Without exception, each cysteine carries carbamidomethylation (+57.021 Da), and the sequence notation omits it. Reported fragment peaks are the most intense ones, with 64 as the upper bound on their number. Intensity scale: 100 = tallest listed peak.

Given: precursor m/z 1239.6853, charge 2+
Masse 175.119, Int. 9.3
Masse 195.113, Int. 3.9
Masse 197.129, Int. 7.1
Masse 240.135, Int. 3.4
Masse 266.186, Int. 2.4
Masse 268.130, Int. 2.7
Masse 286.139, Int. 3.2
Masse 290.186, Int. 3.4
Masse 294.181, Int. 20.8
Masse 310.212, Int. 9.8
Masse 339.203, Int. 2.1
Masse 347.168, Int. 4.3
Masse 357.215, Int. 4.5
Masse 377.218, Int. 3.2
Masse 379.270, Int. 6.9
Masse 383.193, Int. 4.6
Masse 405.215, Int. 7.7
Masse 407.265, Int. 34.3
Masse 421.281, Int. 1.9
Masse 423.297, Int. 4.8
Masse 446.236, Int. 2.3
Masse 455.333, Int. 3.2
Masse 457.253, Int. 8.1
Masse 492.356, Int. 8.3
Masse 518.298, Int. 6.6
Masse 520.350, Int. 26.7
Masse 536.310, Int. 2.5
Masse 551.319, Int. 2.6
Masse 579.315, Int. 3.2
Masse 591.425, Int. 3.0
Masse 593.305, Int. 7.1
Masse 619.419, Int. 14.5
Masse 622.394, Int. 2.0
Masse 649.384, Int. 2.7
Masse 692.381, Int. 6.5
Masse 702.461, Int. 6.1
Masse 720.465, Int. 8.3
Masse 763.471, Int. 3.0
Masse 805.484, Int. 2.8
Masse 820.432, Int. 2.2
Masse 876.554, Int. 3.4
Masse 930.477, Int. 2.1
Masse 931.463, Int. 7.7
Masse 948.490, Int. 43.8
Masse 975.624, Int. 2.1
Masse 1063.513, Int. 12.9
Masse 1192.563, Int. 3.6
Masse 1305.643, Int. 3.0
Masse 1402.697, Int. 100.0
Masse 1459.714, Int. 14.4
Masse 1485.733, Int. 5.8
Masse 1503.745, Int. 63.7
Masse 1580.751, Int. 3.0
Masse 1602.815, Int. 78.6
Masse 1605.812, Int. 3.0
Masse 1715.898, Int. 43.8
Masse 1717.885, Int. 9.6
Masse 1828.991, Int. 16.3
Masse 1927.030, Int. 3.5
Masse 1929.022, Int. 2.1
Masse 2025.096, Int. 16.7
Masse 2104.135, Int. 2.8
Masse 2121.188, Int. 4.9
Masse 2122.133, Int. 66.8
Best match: VKEPPVLIVTPLEDQQVFVGDR (prob. 0.99)
PTMs: none
Calculated mass: 2477.3530 Da
Matched intensity: 73%
Backbone bonds with an ion: 17 of 21
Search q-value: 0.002
Protein match: Myosin-binding protein C, fast-type (Mybpc2, Q5XKE0)
Position in protein: 336-357
Organism: Mus musculus
Assigned peaks:
y1	175.119
PP internal	195.113
PV internal	197.129
PPV internal	294.181
PVL internal	310.212
b3-H2O	339.203
y3	347.168
b3	357.215
PPVL internal	407.265
PVLI internal	423.297
y4	446.236
PPVLI internal	520.350
b5	551.319
y5	593.305
PPVLIV internal	619.419
b7	763.471
y7	820.432
b8	876.554
y8-H2O	930.477
y8-NH3	931.463
y8	948.490
b9	975.624
y9	1063.513
y10	1192.563
y11	1305.643
y12	1402.697
y13-H2O	1485.733
y13	1503.745
y14	1602.815
y15	1715.898
y16	1828.991
y18	2025.096
y19-H2O	2104.135

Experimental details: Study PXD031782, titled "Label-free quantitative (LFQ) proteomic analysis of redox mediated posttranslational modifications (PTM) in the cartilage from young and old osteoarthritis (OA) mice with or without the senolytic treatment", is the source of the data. In terms of species, the sample is from Mus musculus. Experimental condition: strain: C57BL/6; material: knee joint cartilage; health: osteoarthritis (anterior cruciate ligament transection). Proteins were subjected to digestion with trypsin. Run on Q Exactive HF.